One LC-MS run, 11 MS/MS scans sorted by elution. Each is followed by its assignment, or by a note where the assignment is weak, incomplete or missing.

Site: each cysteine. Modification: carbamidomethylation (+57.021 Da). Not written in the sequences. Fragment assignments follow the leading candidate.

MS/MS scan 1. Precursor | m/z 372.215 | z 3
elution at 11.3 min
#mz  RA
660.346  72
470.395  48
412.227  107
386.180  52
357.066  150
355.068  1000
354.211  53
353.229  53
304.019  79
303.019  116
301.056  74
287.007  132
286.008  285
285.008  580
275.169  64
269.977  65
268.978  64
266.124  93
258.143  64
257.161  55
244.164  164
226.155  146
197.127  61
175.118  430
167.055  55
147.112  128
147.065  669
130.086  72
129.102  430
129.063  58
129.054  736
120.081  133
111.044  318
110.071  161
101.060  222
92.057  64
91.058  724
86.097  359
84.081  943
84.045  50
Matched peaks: y1 +K at 147.112 | y2 +Q at 275.169 | y3 +H at 412.227 | y5 +TF at 660.346 | y1-H2O at 129.102 | y1-NH3 at 130.086 | y2-H2O at 257.161 | y2-NH3 at 258.143 | immonium Q-NH3 at 84.045 | immonium K-NH3 at 84.081 | immonium L/I at 86.097 | immonium H at 110.071 | immonium F at 120.081
Interpretation: KLGGVTFHQK, probability 0.90
Matched intensity: 29%
Cleavages seen: 4 of 9
Species: Nitrospira moscoviensis

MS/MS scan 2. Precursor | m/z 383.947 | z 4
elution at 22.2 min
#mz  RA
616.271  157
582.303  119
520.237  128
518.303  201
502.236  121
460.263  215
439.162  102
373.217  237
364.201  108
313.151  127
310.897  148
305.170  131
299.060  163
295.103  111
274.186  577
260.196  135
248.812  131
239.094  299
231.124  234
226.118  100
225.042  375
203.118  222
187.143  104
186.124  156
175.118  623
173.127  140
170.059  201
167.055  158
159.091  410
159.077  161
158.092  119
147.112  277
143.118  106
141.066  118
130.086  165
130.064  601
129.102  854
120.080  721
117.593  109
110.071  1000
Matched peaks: y1 +R at 175.118 | y2 +V at 274.186 | y3 +W at 460.263 | b2 +GK at 186.124 | y1-NH3 at 158.092 | b3-H2O at 305.170 | b4-NH3++ at 203.118 | immonium H at 110.071 | immonium W at 159.091
Interpretation: GKHVNVHEGDWVR, probability 0.90
Matched intensity: 34%
Cleavages seen: 4 of 12
Species: Nitrospira moscoviensis

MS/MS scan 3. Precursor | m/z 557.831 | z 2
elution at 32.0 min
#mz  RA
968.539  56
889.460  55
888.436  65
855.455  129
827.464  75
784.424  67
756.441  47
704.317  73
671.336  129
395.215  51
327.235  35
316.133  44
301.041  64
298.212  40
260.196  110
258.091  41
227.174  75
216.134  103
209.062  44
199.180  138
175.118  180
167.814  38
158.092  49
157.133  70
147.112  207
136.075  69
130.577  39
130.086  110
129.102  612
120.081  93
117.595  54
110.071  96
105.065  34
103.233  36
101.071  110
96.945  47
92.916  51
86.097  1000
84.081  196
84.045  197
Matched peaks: y1 +K at 147.112 | y2 +L at 260.196 | b6 at 671.336 | b7 +L at 784.424 | b8 +A at 855.455 | b9 +L at 968.539 | y1-H2O at 129.102 | y1-NH3 at 130.086 | y8-NH3 at 827.464 | immonium E-H2O at 84.045 | immonium K-NH3 at 84.081 | immonium L/I at 86.097
Interpretation: NREGLTLALK, probability 0.90
Matched intensity: 61%
Cleavages seen: 4 of 9
Species: Nitrospira moscoviensis

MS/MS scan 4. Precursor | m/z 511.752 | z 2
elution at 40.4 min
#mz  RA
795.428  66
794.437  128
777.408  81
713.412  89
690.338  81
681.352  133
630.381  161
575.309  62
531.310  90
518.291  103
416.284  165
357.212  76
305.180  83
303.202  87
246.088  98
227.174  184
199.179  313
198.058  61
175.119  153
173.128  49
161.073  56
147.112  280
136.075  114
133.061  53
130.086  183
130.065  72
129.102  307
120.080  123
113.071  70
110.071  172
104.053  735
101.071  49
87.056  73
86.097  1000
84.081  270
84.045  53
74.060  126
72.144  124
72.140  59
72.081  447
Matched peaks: y1 +K at 147.112 | y3 +GV at 303.202 | y4 +I at 416.284 | y5 +D at 531.310 | y6 +V at 630.381 | y7 +M[+15.9949] at 777.408 | b3 +GGM at 246.088 | y1-H2O at 129.102 | y1-NH3 at 130.086 | y7-CH4SO at 713.412 | a2 at 87.056 | immonium V at 72.081 | immonium K-NH3 at 84.081 | immonium L/I at 86.097 | immonium M at 104.053
Interpretation: GGMM[+15.9949]VDIGVK, probability 0.99
Matched intensity: 61%
Cleavages seen: 6 of 9
Species: Nitrospira moscoviensis

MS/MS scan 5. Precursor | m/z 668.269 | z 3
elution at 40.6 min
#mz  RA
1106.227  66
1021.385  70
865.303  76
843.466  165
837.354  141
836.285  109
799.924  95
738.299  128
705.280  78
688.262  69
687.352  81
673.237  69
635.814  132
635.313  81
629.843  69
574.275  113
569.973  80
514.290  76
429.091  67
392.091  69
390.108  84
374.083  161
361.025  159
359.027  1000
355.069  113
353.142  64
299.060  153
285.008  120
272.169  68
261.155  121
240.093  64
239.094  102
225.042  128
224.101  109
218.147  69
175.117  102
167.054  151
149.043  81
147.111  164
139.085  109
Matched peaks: y1 +K at 147.111 | y2 +A at 218.147 | b6 at 705.280 | b6++ at 353.142 | b7 +C at 865.303
Interpretation: CKGCAQCVWVCDNM[+15.9949]AK, probability 0.80; or CKGCAQCVW[+15.9949]VCDNMAK, probability 0.05
Species: Nitrospira moscoviensis

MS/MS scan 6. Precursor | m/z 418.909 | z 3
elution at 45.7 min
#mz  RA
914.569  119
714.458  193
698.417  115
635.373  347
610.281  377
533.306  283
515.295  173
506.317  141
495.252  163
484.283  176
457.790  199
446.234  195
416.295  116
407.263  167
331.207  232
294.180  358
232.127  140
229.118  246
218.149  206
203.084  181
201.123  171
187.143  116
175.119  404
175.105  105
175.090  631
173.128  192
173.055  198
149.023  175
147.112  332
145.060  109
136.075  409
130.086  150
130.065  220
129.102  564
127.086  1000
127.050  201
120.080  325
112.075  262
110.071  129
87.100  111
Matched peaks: y1 +R at 175.119 | y3 +LK at 416.295 | y6 +AQV at 714.458 | y8 +SL at 914.569 | y8++ at 457.790 | y9++ +P at 506.317 | b2 +GD at 173.055 | a2 at 145.060
Interpretation: GDAPSLAQVLKR, probability 0.90
Matched intensity: 15%
Cleavages seen: 6 of 11
Species: Nitrospira moscoviensis
Likely co-fragmented peptide: LRDVITIDGVR, charge 3, m/z 419.58; its peaks: y3 at 331.207 | y4 at 446.234 | b4 at 484.283 | b6 at 698.417

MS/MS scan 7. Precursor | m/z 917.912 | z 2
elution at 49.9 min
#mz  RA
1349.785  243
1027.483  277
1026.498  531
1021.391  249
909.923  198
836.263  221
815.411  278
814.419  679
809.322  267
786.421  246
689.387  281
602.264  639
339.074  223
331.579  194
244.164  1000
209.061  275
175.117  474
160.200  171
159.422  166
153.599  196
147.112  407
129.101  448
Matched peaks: y1 +K at 147.112 | y2 +P at 244.164 | y7 at 809.322 | y9 +PD at 1021.391 | b5 at 602.264 | b7 +VL at 814.419 | b9 +PD at 1026.498 | y1-H2O at 129.101 | a7 at 786.421
Interpretation: RGSWDVLPDGTCCSPK, probability 0.90
Matched intensity: 58%
Cleavages seen: 5 of 15
Species: Nitrospira moscoviensis

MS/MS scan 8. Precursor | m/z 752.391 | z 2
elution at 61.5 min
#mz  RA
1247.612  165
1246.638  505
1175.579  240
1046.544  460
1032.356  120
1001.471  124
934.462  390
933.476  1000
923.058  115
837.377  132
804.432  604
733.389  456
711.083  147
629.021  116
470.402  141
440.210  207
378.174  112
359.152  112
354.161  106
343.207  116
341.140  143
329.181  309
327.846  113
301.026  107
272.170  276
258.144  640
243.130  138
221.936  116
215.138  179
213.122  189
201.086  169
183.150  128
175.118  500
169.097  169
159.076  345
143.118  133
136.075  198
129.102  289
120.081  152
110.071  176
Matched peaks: y1 +R at 175.118 | y2 +P at 272.170 | y3 +A at 343.207 | y7 at 733.389 | y8 +A at 804.432 | y9 +E at 933.476 | y10 +I at 1046.544 | y12 +AE at 1246.638 | b2 +TG at 159.076 | b3 +V at 258.144 | b4 +A at 329.181 | b5-H2O at 440.210 | int. AP at 169.097 | int. AE at 201.086 | immonium F at 120.081
Interpretation: TGVAEIEAGSFVAPR, probability 0.99
Matched intensity: 60%
Cleavages seen: 10 of 14
Species: Nitrospira moscoviensis

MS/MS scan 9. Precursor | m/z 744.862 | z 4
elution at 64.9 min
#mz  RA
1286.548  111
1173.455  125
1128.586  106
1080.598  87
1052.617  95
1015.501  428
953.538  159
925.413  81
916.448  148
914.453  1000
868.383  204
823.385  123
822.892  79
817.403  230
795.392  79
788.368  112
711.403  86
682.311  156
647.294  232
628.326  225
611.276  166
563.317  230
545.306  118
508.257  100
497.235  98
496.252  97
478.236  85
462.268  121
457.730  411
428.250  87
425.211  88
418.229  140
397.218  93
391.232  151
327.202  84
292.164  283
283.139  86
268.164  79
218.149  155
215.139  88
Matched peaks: y2 +AK at 218.149 | y4 +AE at 418.229 | y6 +ND at 647.294 | y8 +AV at 817.403 | y9 +P at 914.453 | y9++ at 457.730 | y10 +T at 1015.501 | y10++ at 508.257 | y11 +I at 1128.586 | y15++ at 823.385 | b2 +YK at 292.164 | b3 +V at 391.232 | b4 +A at 462.268 | b5 +T at 563.317 | b14++ at 788.368 | b15++ +C at 868.383 | b5-H2O at 545.306 | int. IT at 215.139 | int. PAV at 268.164 | int. PAN at 283.139 | int. PAVND at 497.235
Interpretation: YKVATPANWKDGEDCIITPAVNDAEAK, probability 0.99
Matched intensity: 68%
Cleavages seen: 14 of 26
Species: Nitrospira moscoviensis

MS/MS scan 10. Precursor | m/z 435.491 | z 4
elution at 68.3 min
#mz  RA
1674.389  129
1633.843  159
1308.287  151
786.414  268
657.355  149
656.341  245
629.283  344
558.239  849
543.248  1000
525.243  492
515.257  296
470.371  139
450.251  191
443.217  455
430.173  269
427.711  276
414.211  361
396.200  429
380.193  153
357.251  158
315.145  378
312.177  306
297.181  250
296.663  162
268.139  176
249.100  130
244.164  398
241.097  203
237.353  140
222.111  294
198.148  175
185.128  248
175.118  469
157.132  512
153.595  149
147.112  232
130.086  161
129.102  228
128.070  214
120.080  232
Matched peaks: y1 +K at 147.112 | y2 +P at 244.164 | y3 +L at 357.251 | y6 +EHY at 786.414 | y7++ +I at 450.251 | b3 +ERQ at 414.211 | b4 +E at 543.248 | b5 +I at 656.341 | y1-H2O at 129.102 | y1-NH3 at 130.086 | b2-H2O at 268.139 | b3-H2O at 396.200 | b4-H2O at 525.243 | a4 at 515.257 | int. IEH at 380.193 | int. EHY at 430.173
Interpretation: ERQEIAIIEHYLPK, probability 0.99
Matched intensity: 44%
Cleavages seen: 8 of 13
Species: Nitrospira moscoviensis

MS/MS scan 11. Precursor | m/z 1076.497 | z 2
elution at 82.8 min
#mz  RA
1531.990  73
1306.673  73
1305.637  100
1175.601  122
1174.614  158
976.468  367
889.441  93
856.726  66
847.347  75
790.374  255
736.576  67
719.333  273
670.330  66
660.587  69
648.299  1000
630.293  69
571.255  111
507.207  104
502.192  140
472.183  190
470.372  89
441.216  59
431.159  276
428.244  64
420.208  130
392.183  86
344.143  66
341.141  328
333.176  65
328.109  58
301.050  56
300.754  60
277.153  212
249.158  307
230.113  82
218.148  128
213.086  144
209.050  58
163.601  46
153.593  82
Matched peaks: y2 +AK at 218.148 | y3 +D at 333.176 | y4 +S at 420.208 | y6 +PM at 648.299 | y7 +A at 719.333 | y8 +A at 790.374 | y9 +V at 889.441 | y10 +S at 976.468 | y12 +VV at 1174.614 | y13 +M at 1305.637 | b2 +YL at 277.153 | b3 +D at 392.183 | b4 +D at 507.207 | b7 +PDQ at 847.347 | y6-H2O at 630.293 | a2 at 249.158 | int. DP at 213.086 | int. PDQ at 341.141 | int. LDD at 344.143 | int. PMSD at 431.159 | int. PDQM at 472.183 | int. PMSDA at 502.192 | int. PDQMV at 571.255
Interpretation: YLDDPDQMVVSVAAPMSDAK, probability 0.99
Matched intensity: 80%
Cleavages seen: 13 of 19
Species: Nitrospira moscoviensis

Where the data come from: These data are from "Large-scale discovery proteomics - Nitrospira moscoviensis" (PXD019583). The sample material stems from Nitrospira moscoviensis. Experimental condition: run type: fraction series; strain: M-1; genome: NZ_CP011801.1; material: cells; medium: NOB mineral salts medium with nitrite; setting: membrane bioreactor, steady state; extract: soluble protein fraction, high pH reversed-phase fractionated; fraction: high pH fraction 4. Proteins were subjected to digestion with trypsin. The data come from Q Exactive.